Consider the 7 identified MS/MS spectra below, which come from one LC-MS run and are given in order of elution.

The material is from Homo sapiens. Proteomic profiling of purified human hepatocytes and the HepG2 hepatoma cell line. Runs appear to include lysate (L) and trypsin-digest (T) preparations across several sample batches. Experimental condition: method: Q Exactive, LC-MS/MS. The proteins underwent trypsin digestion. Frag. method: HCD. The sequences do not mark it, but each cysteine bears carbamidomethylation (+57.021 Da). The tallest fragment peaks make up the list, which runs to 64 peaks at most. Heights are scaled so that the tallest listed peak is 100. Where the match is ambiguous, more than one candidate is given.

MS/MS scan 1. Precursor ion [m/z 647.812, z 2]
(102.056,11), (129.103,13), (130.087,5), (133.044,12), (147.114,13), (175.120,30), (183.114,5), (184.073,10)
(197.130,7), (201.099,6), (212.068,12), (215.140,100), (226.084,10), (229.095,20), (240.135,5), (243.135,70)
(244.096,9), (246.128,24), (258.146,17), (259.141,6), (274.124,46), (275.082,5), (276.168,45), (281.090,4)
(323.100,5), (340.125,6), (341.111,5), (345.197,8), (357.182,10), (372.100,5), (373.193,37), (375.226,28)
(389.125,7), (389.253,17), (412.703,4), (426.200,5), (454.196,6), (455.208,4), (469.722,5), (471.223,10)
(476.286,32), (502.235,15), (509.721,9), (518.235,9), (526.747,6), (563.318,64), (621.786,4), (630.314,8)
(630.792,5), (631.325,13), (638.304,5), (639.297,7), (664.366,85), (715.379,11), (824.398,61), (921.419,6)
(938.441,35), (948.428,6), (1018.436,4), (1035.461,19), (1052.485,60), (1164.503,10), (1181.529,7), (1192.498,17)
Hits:
- LQ[Deamidated]NNCTSSITR (prob. 99%)
Calculated monoisotopic mass: 1293.5983 Da
Order not shown by the fragments: none
Labelled peaks:
215.14 → a2
664.37 → y6
243.14 → b2
563.32 → y5
824.40 → y7
1052.49 → y9
276.17 → y2
938.44 → y8
476.29 → y4
175.12 → y1
229.10 → internal NN
1035.46 → y9-NH3
389.25 → y3
133.04 → immonium C(cam)
357.18 → b3
471.22 → b4
1164.50 → y10-NH3
244.10 → internal Q[Deamidated]N
518.24 → y9-NH3++
639.30 → precursor-NH3++
1181.53 → y10
389.13 → internal NNC
454.20 → b4-NH3
259.14 → y2-NH3
201.10 → internal NN-CO
526.75 → y9++
921.42 → y8-NH3
275.08 → internal NC
469.72 → y8++
412.70 → y7++

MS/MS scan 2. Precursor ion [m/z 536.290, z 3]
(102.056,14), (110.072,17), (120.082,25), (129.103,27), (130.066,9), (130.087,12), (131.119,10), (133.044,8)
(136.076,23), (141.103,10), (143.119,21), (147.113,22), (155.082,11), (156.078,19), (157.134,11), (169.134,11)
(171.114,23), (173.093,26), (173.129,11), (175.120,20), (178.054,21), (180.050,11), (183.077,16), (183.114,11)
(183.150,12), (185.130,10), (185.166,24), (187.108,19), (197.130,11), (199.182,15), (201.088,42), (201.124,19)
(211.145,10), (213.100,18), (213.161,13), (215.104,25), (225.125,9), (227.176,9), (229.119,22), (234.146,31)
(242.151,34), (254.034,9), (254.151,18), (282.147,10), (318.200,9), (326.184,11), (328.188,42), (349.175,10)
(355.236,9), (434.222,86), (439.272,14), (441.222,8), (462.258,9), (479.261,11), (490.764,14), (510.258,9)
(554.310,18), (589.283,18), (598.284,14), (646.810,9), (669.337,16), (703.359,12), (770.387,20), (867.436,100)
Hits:
- EAVLDVIPTDIHQ[Deamidated]R (prob. 99%)
Calculated monoisotopic mass: 1605.8362 Da
Order not shown by the fragments: E1-A2, V3-V6, H12-Q13
Labelled peaks:
867.44 → y7
434.22 → y7++
328.19 → internal VLD
201.09 → b2
173.09 → a2
770.39 → y6
175.12 → y1
554.31 → y4
110.07 → immonium H
183.08 → b2-H2O
669.34 → y5
490.76 → y8++
102.06 → a1
282.15 → b3-H2O
510.26 → b5-H2O
441.22 → y3

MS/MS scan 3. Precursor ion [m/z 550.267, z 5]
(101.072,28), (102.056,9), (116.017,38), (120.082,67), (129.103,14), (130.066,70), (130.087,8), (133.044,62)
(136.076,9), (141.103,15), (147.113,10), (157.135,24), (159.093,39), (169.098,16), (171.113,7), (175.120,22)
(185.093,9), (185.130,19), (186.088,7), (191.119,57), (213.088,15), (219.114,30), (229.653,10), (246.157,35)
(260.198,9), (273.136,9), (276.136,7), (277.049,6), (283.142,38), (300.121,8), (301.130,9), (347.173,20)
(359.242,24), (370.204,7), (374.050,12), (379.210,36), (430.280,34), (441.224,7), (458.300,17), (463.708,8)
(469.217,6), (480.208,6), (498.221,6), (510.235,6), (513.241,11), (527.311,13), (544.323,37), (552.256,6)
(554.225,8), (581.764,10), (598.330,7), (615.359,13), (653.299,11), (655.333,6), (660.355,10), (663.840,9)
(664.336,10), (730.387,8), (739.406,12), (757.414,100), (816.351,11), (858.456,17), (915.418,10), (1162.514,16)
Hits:
- AFQYVETHGEVCPANWTPDSPTIK (prob. 90%)
Calculated monoisotopic mass: 2746.2697 Da
Order not shown by the fragments: A1-F2, V5-E10, V11-C12, P13-W16, D19-S20, P21-T22
Labelled peaks:
757.41 → y7
120.08 → immonium F
133.04 → immonium C(cam)
191.12 → a2
159.09 → immonium W
283.14 → internal PAN
379.21 → y7++
219.11 → b2
101.07 → immonium Q
347.17 → b3
458.30 → y4
858.46 → y8
1162.51 → b10
169.10 → internal PA
213.09 → internal PD
141.10 → internal PA-CO
129.10 → y1-H2O
739.41 → y7-H2O
660.36 → y6
229.65 → y4++
147.11 → y1
581.76 → b10++
664.34 → y12++ iso1
260.20 → y2
273.14 → internal NW-CO
185.09 → internal SP
136.08 → immonium Y
102.06 → immonium E
663.84 → y12++
301.13 → internal NW
300.12 → internal PDS
130.09 → y1-NH3
370.20 → y7-H2O++
276.14 → internal FQ
186.09 → internal AN
498.22 → internal PDSPT
655.33 → y12-NH3++
510.24 → b4

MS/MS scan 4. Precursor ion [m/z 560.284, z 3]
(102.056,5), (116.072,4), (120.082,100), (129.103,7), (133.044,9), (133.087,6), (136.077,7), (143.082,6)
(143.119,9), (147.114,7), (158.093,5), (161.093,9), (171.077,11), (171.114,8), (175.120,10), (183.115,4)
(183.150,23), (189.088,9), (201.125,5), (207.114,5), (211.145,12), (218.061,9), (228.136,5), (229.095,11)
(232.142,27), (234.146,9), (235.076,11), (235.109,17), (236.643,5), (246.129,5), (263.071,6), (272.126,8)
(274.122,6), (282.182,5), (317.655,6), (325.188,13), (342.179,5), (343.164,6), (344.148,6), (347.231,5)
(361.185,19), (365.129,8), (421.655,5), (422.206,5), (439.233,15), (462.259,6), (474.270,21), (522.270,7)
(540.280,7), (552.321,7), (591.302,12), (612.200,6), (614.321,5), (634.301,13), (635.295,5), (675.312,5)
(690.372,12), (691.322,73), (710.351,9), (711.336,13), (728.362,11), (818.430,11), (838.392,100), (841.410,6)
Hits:
- TSTPINNIFGCIEGR (prob. 99%)
Calculated monoisotopic mass: 1677.8145 Da
Order not shown by the fragments: T1-S2, T3-N6
Labelled peaks:
120.08 → immonium F
838.39 → y7
691.32 → y6
232.14 → y2
183.15 → internal PI-CO
474.27 → y4
361.19 → y3
439.23 → internal PINN
634.30 → y5
711.34 → b7-NH3
325.19 → internal PIN
211.15 → internal PI
171.08 → b2-H2O
728.36 → b7
229.10 → internal NN
175.12 → y1
710.35 → b7-H2O
161.09 → a2
218.06 → internal GC
133.04 → immonium C(cam)
189.09 → b2
272.13 → b3-H2O
365.13 → internal FGC
552.32 → internal PINNI
317.66 → y5++
274.12 → internal CI
342.18 → internal INN
228.14 → internal IN
246.13 → internal CI-CO
102.06 → immonium E
158.09 → y1-NH3
614.32 → b6

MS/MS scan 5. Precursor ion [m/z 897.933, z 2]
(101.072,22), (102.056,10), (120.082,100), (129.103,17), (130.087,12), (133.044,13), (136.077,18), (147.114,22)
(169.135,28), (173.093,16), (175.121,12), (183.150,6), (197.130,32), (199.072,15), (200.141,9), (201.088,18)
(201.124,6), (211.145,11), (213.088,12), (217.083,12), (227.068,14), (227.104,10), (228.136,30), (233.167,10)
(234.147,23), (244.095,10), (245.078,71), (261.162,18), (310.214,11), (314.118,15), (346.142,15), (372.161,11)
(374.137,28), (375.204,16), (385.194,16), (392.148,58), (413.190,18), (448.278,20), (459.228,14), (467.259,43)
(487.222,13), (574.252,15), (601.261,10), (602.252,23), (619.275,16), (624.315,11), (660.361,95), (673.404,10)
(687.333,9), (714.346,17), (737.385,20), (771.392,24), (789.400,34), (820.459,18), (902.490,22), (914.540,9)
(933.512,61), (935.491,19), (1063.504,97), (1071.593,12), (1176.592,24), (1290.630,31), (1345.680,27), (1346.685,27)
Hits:
- EDFLN[Deamidated]ICIEPDTISK (prob. 98%)
Calculated monoisotopic mass: 1793.8393 Da
Order not shown by the fragments: E1-D2, N5-C7, P10-D11, T12-I13
Labelled peaks:
120.08 → immonium F
660.36 → y6
245.08 → b2
392.15 → b3
789.40 → y7
1290.63 → y11
374.14 → b3-H2O
771.39 → y7-H2O
602.25 → b5-H2O
234.15 → y2
902.49 → y8
147.11 → y1
448.28 → y4
261.16 → internal FL
129.10 → y1-H2O
227.07 → b2-H2O
133.04 → immonium C(cam)
487.22 → b4-H2O
217.08 → a2
213.09 → internal PD
130.09 → y1-NH3
233.17 → internal FL-CO
102.06 → a1
227.10 → internal EP
201.12 → internal IS

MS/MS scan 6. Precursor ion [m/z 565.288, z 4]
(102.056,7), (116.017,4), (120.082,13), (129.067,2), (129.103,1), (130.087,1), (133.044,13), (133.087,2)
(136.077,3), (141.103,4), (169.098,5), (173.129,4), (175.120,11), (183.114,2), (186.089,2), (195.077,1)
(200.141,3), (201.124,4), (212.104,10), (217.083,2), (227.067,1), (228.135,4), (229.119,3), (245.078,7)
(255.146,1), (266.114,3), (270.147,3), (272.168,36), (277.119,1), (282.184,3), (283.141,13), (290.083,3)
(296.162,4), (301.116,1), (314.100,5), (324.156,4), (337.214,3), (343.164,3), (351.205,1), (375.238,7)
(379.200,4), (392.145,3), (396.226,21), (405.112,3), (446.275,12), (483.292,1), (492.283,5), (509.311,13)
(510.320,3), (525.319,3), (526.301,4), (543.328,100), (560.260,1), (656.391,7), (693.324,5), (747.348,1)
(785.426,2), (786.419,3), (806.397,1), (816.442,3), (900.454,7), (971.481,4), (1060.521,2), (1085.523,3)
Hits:
- NPAIIFEDANLDECIPATVR (prob. 99%)
Calculated monoisotopic mass: 2257.1049 Da
Order not shown by the fragments: N1-P2, F6-E7, D12-E13, C14-I15, T18-V19
Labelled peaks:
543.33 → y5
272.17 → y5++
396.23 → b4
509.31 → b5
283.14 → b3
133.04 → immonium C(cam)
120.08 → immonium F
446.28 → y4
175.12 → y1
212.10 → b2
102.06 → immonium E
245.08 → internal ED
900.45 → b8
375.24 → y3
169.10 → internal PA
492.28 → b5-NH3
141.10 → internal PA-CO
526.30 → y5-NH3
379.20 → b4-NH3
201.12 → internal TV
173.13 → internal TV-CO
971.48 → b9
228.14 → internal NL
229.12 → internal LD
266.11 → b3-NH3
270.15 → internal PAT
200.14 → internal NL-CO
405.11 → internal DEC
816.44 → y7
343.16 → internal NLD
290.08 → internal EC
1085.52 → b10
525.32 → y5-H2O
282.18 → internal PAI
392.15 → internal FED
1060.52 → y9
183.11 → internal TV-H2O
785.43 → b7
186.09 → internal AN
217.08 → internal ED-CO
277.12 → internal FE
227.07 → internal ED-H2O
255.15 → a3
195.08 → b2-NH3
301.12 → internal DAN

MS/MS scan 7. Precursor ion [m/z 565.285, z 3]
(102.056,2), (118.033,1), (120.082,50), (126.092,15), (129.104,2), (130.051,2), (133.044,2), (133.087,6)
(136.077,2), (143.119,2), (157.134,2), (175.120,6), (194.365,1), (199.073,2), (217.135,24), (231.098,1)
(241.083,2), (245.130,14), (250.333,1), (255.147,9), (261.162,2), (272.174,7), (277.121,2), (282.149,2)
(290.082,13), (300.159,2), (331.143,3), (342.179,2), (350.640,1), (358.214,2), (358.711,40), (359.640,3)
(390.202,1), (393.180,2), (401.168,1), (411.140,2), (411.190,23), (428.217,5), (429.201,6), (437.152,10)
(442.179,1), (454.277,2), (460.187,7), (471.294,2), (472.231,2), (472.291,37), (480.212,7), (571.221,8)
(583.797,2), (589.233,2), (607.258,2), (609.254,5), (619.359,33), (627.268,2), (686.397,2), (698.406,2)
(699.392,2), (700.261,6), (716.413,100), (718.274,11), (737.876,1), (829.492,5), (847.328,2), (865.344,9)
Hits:
- [Acetyl]-EEKCEFLPFLSPR (prob. 95%)
Calculated monoisotopic mass: 1692.8181 Da
Order not shown by the fragments: E1-K3, L10-S11
Labelled peaks:
716.41 → y6
120.08 → immonium F
358.71 → y6++
472.29 → y4
619.36 → y5
217.14 → internal PF-CO
411.19 → b3-H2O
245.13 → internal PF
290.08 → internal CE
718.27 → b5
437.15 → internal CEF
255.15 → y2-NH3
865.34 → b6
571.22 → b4-H2O
272.17 → y2
429.20 → b3
175.12 → y1
700.26 → b5-H2O
829.49 → y7
359.64 → b5++
358.21 → internal FLP
342.18 → y3-NH3
261.16 → internal FL
454.28 → y4-H2O
102.06 → immonium E
847.33 → b6-H2O
277.12 → internal EF
699.39 → y6-NH3
698.41 → y6-H2O
589.23 → b4
133.04 → immonium C(cam)
350.64 → b5-H2O++
390.20 → internal EFL